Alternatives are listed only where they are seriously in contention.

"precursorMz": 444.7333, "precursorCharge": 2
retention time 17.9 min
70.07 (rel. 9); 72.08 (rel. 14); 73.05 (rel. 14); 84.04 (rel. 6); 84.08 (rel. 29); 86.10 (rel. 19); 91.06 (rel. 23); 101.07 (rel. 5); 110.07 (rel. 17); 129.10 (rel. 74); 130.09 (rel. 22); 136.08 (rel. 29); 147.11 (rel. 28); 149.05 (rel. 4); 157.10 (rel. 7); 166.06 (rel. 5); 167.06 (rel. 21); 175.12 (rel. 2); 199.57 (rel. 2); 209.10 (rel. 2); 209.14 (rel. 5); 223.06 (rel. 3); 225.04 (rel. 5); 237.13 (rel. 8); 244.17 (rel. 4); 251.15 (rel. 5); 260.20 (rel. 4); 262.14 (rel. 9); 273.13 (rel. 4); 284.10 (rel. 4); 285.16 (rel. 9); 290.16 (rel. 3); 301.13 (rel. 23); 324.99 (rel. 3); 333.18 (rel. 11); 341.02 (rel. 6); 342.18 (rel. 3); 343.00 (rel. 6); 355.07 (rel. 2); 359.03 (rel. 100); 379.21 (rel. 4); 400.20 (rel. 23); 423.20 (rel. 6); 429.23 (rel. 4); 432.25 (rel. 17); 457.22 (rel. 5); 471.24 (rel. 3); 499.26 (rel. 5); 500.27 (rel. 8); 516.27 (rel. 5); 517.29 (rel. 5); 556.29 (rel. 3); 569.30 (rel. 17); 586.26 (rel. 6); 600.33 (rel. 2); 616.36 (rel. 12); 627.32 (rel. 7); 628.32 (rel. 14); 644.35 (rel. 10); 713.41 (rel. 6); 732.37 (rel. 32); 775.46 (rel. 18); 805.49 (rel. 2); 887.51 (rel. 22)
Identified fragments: 147.11 is y1 | 262.14 is y2 | 333.18 is y3 | 432.25 is y4 | 569.30 is y5 | 285.16 is y5²⁺ | 732.37 is y6 | 157.10 is b2 | 457.22 is b4 | 556.29 is b5 | 627.32 is b6 | 130.09 is y1-NH3 | 129.10 is a2 | 429.23 is a4 | 400.20 is int(VYH) | 423.20 is int(HVAD) | 471.24 is int(YHVA) | 499.26 is int(VYHV) | 72.08 is imm(V) | 84.08 is imm(K-NH3) | 110.07 is imm(H) | 136.08 is imm(Y)
Candidate sequences:
1. GVYHVADK: 99%
Mods: none; Theoretical neutral mass: 887.4501 Da; Precursor mass error: +2.2 ppm; Intensity explained: 48%; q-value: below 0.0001; Observed mass: 887.452 Da

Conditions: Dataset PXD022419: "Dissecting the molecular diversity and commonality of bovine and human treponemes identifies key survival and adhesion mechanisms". Comparative genomics of bovine digital dermatitis treponemes, human treponemes and a bovine gastrointestinal treponeme, supported by shotgun proteomics of the sequenced strains grown in routine culture. Proteomes were used to confirm expression of genes unique to bovine strains, such as the phosphate utilisation cluster and the mannuronic acid sugar pathway. Digestion enzyme: trypsin. Acquisition was done on Q Exactive.